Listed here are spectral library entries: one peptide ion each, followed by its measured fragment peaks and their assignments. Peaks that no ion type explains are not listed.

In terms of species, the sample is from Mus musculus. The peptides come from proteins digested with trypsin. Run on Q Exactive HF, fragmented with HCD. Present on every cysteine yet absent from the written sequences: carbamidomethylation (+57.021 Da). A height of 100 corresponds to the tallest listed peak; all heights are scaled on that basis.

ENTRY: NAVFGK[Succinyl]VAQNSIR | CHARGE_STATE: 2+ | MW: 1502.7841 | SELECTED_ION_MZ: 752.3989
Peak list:
101.071 ... 6% [immonium Q]
120.081 ... 35% [immonium F]
158.093 ... 57% [a(2)]
175.120 ... 38% [y(1)]
186.088 ... 89% [b(2)]
187.089 ... 7% [b(2) 13C]
201.123 ... 6% [int(SI)]
257.161 ... 12% [a(3)]
267.143 ... 7% [b(3)-18]
268.128 ... 15% [b(3)-17]
285.156 ... 100% [b(3)]
288.202 ... 7% [y(2)]
375.234 ... 10% [y(3)]
433.210 ... 15% [int(FGK[Succinyl])]
489.279 ... 11% [y(4)]
600.316 ... 4% [y(5)-17]
617.336 ... 16% [y(5)]
688.376 ... 52% [y(6)]
787.443 ... 38% [y(7)]
1015.543 ... 12% [y(8)]
1072.572 ... 43% [y(9)]
1219.641 ... 47% [y(10)]
1318.705 ... 6% [y(11)]
ID confidence: almost certain, 99%